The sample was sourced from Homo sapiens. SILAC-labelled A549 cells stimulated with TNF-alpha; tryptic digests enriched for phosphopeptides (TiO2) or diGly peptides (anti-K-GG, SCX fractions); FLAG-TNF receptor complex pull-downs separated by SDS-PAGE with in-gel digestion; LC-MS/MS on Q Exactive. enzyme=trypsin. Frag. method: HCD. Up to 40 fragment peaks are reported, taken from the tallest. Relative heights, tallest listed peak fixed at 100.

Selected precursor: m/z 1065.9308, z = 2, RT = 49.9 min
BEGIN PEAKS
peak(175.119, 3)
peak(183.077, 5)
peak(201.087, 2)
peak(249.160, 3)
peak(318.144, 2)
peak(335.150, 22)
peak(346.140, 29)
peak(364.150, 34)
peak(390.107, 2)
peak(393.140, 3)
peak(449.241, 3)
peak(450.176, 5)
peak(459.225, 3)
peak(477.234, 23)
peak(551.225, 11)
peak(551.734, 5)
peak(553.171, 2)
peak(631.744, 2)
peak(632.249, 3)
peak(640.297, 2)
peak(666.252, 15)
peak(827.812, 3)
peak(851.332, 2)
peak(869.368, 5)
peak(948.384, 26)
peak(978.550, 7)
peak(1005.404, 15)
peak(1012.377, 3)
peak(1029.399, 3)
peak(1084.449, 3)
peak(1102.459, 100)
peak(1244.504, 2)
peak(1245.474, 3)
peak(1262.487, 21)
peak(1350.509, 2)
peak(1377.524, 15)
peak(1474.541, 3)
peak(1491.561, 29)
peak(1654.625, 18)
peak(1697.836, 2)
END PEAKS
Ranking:
  (+42.01)-GTYLYNDC(+57.02)PGPGQDTDC(+57.02)R | near certain
Theoretical neutral mass: 2129.8419 Da | Precursor mass error: +2.4 ppm | Backbone bonds with an ion: 15 of 17 | From protein: Tumor necrosis factor receptor superfamily member 1A (TNFRSF1A, P19438) | Position in protein: 65-82 | Species: Homo sapiens
Assigned peaks:
y1 175.119
y2 335.150
y3 450.176
y4 551.225
y5 666.252
y7 851.332
y8 948.384
y9 1005.404
y10 1102.459
y10^2 551.734
y11 1262.487
y11^2 631.744
y12 1377.524
y13 1491.561
y14 1654.625
y14^2 827.812
b2 201.087
b3 364.150
b4 477.234
b5 640.297
b7 869.368
b8 1029.399
y10-18 1084.449
y13-17 1474.541
b2-18 183.077
b3-18 346.140
b4-18 459.225
b8-17 1012.377
a4 449.241
internal NDC(+57.02) 390.107
internal YND 393.140
internal YNDC(+57.02) 553.171
y11^2 isotope 632.249